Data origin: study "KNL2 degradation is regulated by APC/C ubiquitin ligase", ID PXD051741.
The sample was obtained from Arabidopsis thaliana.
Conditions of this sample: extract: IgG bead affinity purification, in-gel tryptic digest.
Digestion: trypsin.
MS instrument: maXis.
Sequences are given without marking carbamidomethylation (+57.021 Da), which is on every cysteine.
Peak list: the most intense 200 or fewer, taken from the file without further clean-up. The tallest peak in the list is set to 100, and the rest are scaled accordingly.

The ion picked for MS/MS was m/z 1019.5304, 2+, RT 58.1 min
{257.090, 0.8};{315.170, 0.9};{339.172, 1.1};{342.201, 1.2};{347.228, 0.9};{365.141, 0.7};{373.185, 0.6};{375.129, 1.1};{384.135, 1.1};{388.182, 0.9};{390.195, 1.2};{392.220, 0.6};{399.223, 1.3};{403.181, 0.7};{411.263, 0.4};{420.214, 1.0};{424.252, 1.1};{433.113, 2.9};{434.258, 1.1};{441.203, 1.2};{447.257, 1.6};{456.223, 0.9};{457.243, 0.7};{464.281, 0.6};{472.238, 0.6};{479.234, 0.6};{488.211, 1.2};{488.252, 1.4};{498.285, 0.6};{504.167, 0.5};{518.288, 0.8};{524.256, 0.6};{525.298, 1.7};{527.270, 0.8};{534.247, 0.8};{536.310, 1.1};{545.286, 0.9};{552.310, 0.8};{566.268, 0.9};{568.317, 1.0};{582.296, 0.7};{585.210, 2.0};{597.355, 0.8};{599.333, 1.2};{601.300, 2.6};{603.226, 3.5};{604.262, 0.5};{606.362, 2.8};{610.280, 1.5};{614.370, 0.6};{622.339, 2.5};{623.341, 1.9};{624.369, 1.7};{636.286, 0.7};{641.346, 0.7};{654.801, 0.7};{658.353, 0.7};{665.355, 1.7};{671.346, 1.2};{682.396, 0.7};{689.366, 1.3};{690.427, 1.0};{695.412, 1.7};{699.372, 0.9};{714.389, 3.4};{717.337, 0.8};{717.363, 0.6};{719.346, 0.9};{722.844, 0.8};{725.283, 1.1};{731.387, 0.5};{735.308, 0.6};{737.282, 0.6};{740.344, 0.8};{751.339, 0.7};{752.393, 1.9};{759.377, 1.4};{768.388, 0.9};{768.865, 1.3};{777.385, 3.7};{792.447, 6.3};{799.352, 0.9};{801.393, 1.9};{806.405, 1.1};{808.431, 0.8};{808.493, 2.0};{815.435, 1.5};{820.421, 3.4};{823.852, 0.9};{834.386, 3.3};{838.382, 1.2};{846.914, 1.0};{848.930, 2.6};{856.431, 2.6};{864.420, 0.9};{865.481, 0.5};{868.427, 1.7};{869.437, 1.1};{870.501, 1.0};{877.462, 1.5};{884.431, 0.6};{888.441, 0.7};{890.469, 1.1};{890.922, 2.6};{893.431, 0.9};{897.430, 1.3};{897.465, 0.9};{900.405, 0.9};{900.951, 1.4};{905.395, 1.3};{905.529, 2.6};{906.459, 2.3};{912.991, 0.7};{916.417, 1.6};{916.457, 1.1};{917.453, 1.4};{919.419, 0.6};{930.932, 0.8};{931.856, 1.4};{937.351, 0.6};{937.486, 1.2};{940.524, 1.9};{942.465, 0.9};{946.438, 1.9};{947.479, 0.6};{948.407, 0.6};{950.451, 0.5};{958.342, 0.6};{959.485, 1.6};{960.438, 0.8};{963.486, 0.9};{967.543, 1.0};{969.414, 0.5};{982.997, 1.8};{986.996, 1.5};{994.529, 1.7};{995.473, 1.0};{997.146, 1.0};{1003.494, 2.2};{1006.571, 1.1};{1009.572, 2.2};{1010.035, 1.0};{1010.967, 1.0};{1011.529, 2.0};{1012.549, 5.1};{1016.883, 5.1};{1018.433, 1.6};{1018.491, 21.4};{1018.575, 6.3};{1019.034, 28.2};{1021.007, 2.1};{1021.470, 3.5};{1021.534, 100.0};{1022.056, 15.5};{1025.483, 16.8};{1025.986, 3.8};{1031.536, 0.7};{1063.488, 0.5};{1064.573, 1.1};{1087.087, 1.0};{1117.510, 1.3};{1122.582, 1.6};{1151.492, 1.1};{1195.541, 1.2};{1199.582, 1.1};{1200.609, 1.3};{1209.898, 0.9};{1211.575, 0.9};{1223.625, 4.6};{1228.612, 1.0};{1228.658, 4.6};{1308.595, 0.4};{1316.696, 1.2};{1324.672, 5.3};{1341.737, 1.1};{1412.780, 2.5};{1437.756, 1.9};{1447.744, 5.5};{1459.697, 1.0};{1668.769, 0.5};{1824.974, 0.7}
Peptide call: LLDMQITCGTLGLSTSTVK
Match confidence: 90%
Modifications: only the fixed ones; Mass error: -1.2 ppm
Labelled peaks: 347.228: y3, 434.258: y4, 622.339: y6, 792.447: y8, 905.529: y9, 1006.571: y10, 1223.625: y12, 1324.672: y13, 1437.756: y14, 848.930: y16^2+, 342.201: b3, 601.300: b5, 714.389: b6, 815.435: b7, 897.430: y17-H2O^2+, 1228.612: b11-H2O, 623.341: y6 isotope